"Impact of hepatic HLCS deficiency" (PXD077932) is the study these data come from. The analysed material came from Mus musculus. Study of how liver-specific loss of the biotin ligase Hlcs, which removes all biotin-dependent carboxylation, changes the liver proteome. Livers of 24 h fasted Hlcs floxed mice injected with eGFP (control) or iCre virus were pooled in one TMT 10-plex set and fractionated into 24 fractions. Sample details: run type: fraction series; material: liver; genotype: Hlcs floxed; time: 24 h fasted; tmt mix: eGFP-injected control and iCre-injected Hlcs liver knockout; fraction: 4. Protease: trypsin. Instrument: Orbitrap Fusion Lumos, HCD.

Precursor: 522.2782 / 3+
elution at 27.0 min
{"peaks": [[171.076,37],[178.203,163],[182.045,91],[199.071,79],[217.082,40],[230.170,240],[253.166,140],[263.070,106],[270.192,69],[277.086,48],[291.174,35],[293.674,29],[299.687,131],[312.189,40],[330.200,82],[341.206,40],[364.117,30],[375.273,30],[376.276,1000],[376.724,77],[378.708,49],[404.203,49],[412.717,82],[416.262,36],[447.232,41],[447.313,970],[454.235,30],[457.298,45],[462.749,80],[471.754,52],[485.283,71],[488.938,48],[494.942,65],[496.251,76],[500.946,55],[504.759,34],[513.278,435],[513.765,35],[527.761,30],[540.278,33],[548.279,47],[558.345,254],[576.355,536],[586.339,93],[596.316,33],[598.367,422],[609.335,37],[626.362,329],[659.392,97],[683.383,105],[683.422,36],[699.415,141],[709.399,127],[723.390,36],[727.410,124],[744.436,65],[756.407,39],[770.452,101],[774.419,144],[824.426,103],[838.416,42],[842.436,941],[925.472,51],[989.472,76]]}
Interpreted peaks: y1 +K[TMT6plex] 376.276 | y2 +A 447.313 | y3 +E 576.355 | y4 +M[Oxidation] 723.390 | y5 +D 838.416 | b2 +LR 270.192 | b4 +EN 513.278 | b5 +L 626.362 | b6 +T 727.410 | b7 +D 842.436 | b8 +M[Oxidation] 989.472 | y3-H2O 558.345 | y4-CH4SO 659.392 | y5-CH4SO 774.419 | b2-NH3 253.166 | b4-NH3 496.251 | b5-NH3 609.335 | b6-H2O 709.399 | b7-H2O 824.426 | b7-H2O++ 412.717 | b8-CH4SO 925.472 | a4 485.283 | a5 598.367 | a6 699.415 | p-CH4SO+++ 500.946 | internal-TD-H2O 199.071 | internal-TD 217.082 | internal-DM[Oxidation] 263.070 | internal-M[Oxidation]E 277.086 | internal-TDM[Oxidation] 364.117 | cleaved tag 230.170
Assignment: LRENLTDM[Oxidation]EAK[TMT6plex] (0.99)
Chemical formula: C62[13C]4H114N17[15N]O23S; Calculated mass: 1563.8129 Da; Precursor error: -0.1 ppm; Cleavages seen: 8 of 10; Protein's organism: Mus musculus